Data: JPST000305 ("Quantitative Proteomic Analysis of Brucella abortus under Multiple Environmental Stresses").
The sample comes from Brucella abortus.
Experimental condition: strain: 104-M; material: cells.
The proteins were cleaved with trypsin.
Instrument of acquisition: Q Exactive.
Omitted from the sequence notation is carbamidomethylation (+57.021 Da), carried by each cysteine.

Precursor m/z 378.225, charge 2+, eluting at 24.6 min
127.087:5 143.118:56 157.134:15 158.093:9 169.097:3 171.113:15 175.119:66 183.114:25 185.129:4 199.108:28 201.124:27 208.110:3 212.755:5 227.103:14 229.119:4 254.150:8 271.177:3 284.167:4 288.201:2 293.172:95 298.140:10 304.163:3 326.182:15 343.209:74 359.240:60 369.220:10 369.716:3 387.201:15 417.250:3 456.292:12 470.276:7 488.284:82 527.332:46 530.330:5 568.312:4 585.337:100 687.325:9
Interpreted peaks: [(175.119, "y1 +R"), (288.201, "y2 +L"), (359.240, "y3 +A"), (488.284, "y4 +E"), (585.337, "y5 +P"), (293.172, "y5++"), (171.113, "b2 +AV"), (158.093, "y1-NH3"), (271.177, "y2-NH3"), (470.276, "y4-H2O"), (568.312, "y5-NH3"), (284.167, "y5-H2O++"), (143.118, "a2"), (369.220, "precursor-H2O++"), (369.716, "precursor-NH3++"), (157.134, "internal-AL-CO"), (185.129, "internal-AL"), (199.108, "internal-PE-CO"), (227.103, "internal-PE"), (298.140, "internal-PEA")]
Suggested sequence: AVPEALR
Est. probability: 99%
Alternative assignments: none
PTMs: none
Molecular formula: C33H58N10O10
Calculated mass: 754.4337 Da
Intensity explained: 69%
Backbone bonds with an ion: 5 of 6
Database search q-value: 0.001
Source protein: Vitamin B12-dependent ribonucleotide reductase (BruAb1_1048, Q57D87)
Location: 716-722
Residues the ladder does not order: A1-V2